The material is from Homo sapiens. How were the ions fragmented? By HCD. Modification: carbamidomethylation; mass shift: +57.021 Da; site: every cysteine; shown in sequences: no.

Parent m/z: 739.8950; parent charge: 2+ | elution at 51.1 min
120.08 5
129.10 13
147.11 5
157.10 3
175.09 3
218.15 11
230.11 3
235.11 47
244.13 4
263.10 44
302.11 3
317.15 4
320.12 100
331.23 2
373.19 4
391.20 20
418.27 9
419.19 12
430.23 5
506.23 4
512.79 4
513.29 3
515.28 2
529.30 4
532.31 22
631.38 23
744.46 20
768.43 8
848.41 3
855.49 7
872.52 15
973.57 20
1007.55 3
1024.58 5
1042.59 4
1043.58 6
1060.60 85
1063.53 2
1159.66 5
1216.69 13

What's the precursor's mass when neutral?
The m/z less the proton mass (1.00728), all multiplied by 2, is 1477.775 Da.

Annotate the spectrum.
147.11 y1, 218.15 y2, 331.23 y3, 418.27 y4, 532.31 y5, 631.38 y6, 744.46 y7, 872.52 y8, 973.57 y9, 1060.60 y10, 1159.66 y11, 1216.69 y12, 263.10 b2, 320.12 b3, 419.19 b4, 506.23 b5, 848.41 b8, 129.10 y1-18, 515.28 y5-17, 855.49 y8-17, 1042.59 y10-18, 1043.58 y10-17, 302.11 b3-18, 235.11 a2, 391.20 a4, 157.10 internal GV, 230.11 internal TQ, 244.13 internal GVS, 317.15 internal STQ, 430.23 internal STQL, 120.08 Imm-F

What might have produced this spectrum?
{"DFGVSTQLVNSIAK": "secure"}

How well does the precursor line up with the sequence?
Expected m/z 739.8961; deviation -1.5 ppm.

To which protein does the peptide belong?
Dual specificity mitogen-activated protein kinase kinase 5 (MAP2K5, Q13163), residues 301 to 314.